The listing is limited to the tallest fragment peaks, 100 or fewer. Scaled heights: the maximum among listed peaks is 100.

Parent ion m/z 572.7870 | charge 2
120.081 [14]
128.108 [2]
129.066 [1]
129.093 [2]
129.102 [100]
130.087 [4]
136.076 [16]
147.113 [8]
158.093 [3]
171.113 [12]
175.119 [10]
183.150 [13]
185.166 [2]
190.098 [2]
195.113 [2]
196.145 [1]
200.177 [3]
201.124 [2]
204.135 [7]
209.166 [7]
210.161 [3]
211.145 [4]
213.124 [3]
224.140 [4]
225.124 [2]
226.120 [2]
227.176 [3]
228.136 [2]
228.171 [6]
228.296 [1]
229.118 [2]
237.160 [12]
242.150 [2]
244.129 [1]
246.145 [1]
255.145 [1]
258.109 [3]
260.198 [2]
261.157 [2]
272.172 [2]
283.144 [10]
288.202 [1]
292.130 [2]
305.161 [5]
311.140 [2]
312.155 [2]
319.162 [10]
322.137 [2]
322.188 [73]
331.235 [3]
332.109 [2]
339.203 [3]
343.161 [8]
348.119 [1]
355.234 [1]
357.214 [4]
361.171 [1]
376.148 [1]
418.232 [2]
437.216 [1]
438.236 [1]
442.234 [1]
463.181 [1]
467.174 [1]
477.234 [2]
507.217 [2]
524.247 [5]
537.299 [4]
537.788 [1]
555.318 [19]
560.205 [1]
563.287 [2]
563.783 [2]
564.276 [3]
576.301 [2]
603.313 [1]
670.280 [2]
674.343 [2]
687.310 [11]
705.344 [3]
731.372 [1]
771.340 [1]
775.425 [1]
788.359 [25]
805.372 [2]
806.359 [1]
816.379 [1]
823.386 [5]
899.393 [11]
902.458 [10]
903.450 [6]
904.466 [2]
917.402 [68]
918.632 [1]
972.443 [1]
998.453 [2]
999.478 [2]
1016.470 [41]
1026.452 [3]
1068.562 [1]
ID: KVETYSDFR
Probability: 99%
Explained intensity: 50%; Cleavages seen: 8 of 8; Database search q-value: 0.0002; Precursor neutral mass: 1143.559 Da; Order not shown by the fragments: none
Fragment ions: 175.119 -> y(1), 322.188 -> y(2), 437.216 -> y(3), 524.247 -> y(4), 687.310 -> y(5), 788.359 -> y(6), 917.402 -> y(7), 1016.470 -> y(8), 228.171 -> b(2), 357.214 -> b(3), 823.386 -> b(7), 158.093 -> y(1)-NH3, 305.161 -> y(2)-NH3, 507.217 -> y(4)-NH3, 670.280 -> y(5)-NH3, 899.393 -> y(7)-H2O, 998.453 -> y(8)-H2O, 210.161 -> b(2)-H2O, 211.145 -> b(2)-NH3, 339.203 -> b(3)-H2O, 603.313 -> b(5)-H2O, 805.372 -> b(7)-H2O, 806.359 -> b(7)-NH3, 200.177 -> a(2), 563.783 -> precursor-H2O 2+, 564.276 -> precursor-NH3 2+, 201.124 -> internal VE-CO, 229.118 -> internal VE, 120.081 -> imm(F), 136.076 -> imm(Y)

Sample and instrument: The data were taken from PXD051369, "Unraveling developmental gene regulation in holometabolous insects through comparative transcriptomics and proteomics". The material is from Bombyx mori. Sample conditions: material: whole animal; time: pupa, day 3 post-pupation; stage: pupa. For digestion, trypsin was used. The instrument was Orbitrap Exploris 480, and the fragmentation method was HCD.